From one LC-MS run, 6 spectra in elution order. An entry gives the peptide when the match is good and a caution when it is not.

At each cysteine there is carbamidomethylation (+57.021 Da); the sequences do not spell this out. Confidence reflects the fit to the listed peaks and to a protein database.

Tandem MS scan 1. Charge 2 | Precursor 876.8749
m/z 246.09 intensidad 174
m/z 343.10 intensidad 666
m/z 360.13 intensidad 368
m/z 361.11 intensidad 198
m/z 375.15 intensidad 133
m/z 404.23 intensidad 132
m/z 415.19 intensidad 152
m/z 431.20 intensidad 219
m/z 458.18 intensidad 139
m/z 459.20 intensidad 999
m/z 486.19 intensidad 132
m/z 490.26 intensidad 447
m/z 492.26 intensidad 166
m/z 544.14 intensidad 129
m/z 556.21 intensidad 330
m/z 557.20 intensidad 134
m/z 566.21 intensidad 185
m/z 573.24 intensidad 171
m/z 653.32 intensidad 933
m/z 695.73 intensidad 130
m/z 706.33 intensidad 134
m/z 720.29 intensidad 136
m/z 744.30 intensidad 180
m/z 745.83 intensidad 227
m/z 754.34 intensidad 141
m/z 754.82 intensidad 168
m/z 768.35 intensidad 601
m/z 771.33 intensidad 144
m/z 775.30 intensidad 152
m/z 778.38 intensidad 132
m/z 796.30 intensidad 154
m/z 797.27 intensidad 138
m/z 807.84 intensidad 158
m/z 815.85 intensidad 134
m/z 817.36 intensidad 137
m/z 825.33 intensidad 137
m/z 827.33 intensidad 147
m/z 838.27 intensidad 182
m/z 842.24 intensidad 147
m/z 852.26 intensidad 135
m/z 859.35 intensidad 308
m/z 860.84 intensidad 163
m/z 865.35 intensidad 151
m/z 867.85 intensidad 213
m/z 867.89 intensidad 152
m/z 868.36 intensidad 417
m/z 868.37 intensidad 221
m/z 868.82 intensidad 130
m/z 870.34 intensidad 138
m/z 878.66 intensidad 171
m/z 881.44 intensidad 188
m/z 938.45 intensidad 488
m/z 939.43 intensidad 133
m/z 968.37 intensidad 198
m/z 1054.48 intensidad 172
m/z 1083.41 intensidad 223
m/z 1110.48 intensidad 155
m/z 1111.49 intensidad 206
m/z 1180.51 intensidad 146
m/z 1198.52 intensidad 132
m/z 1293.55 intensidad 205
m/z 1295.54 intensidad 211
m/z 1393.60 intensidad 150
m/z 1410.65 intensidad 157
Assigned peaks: -
Top hit: unidentified
Measured neutral mass: 1751.735 Da

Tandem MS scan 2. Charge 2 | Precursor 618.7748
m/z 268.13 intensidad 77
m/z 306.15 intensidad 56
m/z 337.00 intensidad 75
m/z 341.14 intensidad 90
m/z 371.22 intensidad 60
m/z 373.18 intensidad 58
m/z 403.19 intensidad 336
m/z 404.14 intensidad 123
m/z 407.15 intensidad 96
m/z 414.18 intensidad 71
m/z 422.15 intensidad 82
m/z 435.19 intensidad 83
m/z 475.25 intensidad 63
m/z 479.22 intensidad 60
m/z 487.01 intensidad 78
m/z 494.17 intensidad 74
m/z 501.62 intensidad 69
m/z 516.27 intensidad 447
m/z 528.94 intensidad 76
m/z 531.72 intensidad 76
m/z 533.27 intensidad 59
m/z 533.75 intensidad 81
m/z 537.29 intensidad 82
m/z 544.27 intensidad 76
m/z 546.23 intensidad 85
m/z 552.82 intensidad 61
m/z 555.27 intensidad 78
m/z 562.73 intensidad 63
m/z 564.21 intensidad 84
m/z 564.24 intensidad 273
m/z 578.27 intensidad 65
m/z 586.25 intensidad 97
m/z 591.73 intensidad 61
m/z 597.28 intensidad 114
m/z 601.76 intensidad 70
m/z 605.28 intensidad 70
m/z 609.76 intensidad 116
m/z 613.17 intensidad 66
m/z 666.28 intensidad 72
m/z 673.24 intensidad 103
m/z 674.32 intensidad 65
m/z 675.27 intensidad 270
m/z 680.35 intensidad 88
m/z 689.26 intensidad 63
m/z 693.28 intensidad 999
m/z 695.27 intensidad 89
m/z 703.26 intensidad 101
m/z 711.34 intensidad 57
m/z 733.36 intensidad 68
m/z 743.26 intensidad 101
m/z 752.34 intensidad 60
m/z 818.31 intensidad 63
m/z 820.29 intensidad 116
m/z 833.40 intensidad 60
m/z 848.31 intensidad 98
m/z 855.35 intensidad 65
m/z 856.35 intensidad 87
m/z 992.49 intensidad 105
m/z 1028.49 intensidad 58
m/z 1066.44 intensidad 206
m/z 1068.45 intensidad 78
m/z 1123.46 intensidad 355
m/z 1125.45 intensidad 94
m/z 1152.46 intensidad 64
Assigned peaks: 306.15 (y2), 435.19 (y3), 564.24 (y4), 693.28 (y5), 856.35 (y6), 1066.44 (y8), 1123.46 (y9), 268.13 (b3), 544.27 (b5), 546.23 (y4-H2O), 675.27 (y5-H2O), 609.76 (p-H2O++), 404.14 (internal YEE-H2O), 422.15 (internal YEE)
Top hit: LGD(-h2o)LYEEEMR [strong, 90%]
Theoretical neutral mass: 1235.5492 Da; Precursor mass error: -11.5 ppm; Intensity explained: 39%; Measured neutral mass: 1235.535 Da

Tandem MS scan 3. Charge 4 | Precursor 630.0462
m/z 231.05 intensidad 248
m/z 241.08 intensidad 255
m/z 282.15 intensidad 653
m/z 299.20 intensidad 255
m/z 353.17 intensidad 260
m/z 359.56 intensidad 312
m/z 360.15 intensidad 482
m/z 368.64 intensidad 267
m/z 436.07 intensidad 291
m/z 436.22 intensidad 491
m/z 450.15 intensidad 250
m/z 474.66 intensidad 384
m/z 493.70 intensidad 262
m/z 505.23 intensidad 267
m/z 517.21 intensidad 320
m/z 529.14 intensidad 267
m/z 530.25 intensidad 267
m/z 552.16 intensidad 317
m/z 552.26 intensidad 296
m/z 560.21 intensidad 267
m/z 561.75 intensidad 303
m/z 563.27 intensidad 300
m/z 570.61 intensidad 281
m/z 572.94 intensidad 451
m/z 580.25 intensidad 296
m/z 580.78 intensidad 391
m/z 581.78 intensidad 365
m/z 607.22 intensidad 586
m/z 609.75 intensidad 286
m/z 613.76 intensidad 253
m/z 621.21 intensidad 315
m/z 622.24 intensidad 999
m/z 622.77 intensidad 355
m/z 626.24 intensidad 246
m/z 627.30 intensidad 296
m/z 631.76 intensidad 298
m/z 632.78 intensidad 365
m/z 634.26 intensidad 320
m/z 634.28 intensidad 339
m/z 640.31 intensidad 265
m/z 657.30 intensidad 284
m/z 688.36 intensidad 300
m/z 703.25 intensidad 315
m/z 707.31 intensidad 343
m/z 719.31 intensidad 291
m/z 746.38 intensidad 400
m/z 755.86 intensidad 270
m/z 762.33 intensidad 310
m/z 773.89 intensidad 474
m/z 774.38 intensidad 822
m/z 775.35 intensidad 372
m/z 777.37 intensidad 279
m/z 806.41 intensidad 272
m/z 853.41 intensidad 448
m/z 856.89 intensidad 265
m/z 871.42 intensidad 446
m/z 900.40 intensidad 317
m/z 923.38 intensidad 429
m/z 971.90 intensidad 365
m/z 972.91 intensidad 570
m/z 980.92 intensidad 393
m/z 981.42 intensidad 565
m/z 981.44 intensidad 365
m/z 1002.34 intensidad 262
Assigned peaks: -
Top hit: unidentified
Measured neutral mass: 2516.156 Da

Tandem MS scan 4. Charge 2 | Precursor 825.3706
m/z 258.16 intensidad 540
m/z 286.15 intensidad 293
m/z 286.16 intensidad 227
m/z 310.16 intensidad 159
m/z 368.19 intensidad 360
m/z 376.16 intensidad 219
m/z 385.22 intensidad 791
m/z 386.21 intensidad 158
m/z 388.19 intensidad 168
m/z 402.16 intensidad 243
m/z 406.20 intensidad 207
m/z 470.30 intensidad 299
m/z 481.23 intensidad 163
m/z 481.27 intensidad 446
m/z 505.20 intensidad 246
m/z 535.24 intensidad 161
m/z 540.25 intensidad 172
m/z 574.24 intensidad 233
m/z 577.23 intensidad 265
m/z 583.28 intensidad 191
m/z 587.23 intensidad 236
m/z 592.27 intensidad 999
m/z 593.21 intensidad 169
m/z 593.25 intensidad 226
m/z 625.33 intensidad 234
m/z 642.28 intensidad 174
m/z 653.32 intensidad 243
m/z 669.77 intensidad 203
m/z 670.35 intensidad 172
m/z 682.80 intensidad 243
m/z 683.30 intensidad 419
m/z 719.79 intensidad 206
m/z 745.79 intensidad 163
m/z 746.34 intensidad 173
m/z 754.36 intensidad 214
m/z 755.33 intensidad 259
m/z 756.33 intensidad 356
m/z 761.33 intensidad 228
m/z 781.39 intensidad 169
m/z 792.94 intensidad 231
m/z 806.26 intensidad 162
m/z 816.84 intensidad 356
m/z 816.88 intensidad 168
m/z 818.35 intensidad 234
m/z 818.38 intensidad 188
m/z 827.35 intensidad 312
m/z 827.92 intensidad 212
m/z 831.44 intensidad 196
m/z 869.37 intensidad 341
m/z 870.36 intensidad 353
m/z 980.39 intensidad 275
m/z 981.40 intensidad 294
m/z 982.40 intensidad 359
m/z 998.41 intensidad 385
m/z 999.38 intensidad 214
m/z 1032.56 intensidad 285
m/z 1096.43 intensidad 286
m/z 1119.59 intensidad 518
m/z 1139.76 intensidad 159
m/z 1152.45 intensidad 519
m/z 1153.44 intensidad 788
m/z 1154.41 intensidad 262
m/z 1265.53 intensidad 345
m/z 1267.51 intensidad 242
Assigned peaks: 406.20 (y4), 535.24 (y5), 592.27 (y6), 755.33 (y7), 869.37 (y8), 980.39 (y9), 1152.45 (y11), 1265.53 (y12), 682.80 (y13++), 286.16 (b2), 385.22 (b3), 670.35 (b6), 781.39 (b7), 388.19 (y4-H2O), 574.24 (y6-H2O), 258.16 (a2), 981.40 (y9 isotope)
Top hit: WVVIGDE(-h2o)NYGEGSSR [weak, 55%] / WVVIGD(-h2o)ENYGEGSSR [very weak, 35%]
These differ only in where the modification sits.
Measured neutral mass: 1648.727 Da

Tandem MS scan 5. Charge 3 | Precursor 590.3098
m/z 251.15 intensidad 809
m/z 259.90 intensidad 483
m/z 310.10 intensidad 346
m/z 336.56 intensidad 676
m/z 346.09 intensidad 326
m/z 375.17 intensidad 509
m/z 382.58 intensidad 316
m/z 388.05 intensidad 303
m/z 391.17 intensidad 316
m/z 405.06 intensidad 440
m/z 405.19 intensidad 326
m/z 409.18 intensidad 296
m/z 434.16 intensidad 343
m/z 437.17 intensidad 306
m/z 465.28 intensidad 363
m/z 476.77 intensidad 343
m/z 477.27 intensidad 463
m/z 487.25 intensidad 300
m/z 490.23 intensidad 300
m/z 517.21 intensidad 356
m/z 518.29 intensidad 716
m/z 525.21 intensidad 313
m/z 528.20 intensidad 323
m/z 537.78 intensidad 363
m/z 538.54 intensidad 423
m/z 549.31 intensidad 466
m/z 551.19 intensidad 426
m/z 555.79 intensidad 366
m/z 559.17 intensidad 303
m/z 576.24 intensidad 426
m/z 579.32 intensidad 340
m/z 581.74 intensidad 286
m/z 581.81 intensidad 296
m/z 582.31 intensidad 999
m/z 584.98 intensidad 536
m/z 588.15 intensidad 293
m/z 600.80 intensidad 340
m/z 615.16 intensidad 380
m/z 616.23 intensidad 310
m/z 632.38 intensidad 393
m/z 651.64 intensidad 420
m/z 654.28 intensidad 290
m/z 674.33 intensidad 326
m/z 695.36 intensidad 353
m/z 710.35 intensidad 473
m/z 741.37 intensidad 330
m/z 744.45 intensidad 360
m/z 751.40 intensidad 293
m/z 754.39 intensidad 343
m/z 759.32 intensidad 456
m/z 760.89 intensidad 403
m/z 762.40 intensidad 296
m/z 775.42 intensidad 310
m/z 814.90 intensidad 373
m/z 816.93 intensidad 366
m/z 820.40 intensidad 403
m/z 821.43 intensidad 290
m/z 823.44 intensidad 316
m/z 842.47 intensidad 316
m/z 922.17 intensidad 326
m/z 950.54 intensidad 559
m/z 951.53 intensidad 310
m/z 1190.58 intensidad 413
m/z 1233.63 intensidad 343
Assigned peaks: 518.29 (y4), 744.45 (y6), 950.54 (y8), 581.81 (y10++), 695.36 (y12++), 251.15 (b2), 741.37 (b13++), 1233.63 (b11-H2O)
Top hit: HLEINPDHS(-h2o)IIETLR [very weak, 35%] / something unlisted [moderate, 65%]
Measured neutral mass: 1767.908 Da

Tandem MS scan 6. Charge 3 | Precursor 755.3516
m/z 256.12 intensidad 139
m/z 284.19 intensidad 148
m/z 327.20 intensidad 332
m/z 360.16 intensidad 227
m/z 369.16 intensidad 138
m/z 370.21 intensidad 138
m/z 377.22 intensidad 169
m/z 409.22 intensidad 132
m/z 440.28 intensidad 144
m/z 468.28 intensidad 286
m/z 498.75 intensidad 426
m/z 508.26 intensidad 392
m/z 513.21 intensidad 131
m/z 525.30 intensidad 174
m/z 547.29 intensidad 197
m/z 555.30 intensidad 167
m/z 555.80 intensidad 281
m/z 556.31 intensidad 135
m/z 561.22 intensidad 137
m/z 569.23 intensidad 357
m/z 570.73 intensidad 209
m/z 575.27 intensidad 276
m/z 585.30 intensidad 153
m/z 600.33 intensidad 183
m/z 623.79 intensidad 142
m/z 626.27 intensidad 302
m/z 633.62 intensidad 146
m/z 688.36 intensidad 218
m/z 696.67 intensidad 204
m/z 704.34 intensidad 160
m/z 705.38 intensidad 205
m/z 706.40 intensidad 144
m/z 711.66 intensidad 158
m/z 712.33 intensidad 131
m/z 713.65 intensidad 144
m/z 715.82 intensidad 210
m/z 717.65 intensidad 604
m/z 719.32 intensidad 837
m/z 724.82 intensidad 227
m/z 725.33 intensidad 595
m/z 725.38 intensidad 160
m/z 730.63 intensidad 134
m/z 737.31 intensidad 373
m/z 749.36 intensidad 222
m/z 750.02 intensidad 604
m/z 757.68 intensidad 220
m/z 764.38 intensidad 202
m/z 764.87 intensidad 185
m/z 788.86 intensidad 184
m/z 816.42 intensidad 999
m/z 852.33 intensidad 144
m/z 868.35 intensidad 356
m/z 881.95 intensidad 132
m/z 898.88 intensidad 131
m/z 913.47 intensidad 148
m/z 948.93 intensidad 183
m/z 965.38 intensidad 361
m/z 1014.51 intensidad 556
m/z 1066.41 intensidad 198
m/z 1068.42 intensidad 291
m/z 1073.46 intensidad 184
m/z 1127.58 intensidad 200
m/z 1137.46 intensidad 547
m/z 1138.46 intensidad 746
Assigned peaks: 737.31 (y6), 369.16 (y6++), 868.35 (y7), 965.38 (y8), 1066.41 (y9), 1137.46 (y10), 569.23 (y10++), 724.82 (y13++), 788.86 (y14++), 898.88 (y16++), 717.65 (y20+++), 468.28 (b5), 525.30 (b6), 688.36 (b7), 816.42 (b8), 913.47 (b9), 1014.51 (b10), 719.32 (y6-H2O), 360.16 (y6-H2O++), 1073.46 (y10-CH4SO), 715.82 (y13-H2O++), 440.28 (a5), 749.36 (p-H2O+++), 575.27 (internal PSAVGY), 1138.46 (y10 isotope)
Top hit: IPSAVGYQPTLATD(-h2o)MGTM(ox)QER [strong, 85%] / something unlisted [very weak, 15%]
Theoretical neutral mass: 2263.0613 Da; Precursor mass error: -12.5 ppm; Intensity explained: 51%; Measured neutral mass: 2263.033 Da

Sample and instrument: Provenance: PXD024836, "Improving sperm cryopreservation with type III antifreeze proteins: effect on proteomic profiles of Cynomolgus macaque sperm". Protein digestion was performed with trypsin. Instrument of acquisition: timsTOF Pro.